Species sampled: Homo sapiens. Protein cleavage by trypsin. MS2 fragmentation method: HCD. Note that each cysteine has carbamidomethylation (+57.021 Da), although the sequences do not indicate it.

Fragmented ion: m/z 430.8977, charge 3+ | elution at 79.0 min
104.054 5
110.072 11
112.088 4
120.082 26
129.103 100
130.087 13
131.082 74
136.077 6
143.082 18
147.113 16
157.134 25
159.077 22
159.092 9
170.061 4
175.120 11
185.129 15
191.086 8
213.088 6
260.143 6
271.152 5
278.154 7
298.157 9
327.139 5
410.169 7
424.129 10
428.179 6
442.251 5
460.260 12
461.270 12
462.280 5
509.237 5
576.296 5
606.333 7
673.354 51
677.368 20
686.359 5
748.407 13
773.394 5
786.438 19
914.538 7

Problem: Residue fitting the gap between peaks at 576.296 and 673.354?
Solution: A residue mass of 97.053, that of proline (P), matches the observed gap of 97.058.

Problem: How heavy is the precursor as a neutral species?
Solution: Multiplying (m/z − 1.00728) by 3 gives a neutral mass of 1289.671 Da.

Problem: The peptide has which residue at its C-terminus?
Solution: That is lysine (K).

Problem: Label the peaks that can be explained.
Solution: y1 147.11, y4 461.27, y5 576.30, y6 673.35, y7 786.44, y8 914.54, b2 159.08, y1-H2O 129.10, y1-NH3 130.09, a2 131.08, int PDNT 428.18, int SMKL 460.26, imm(M) 104.05

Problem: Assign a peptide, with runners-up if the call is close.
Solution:
- SASMKLPDNTVK (0.99)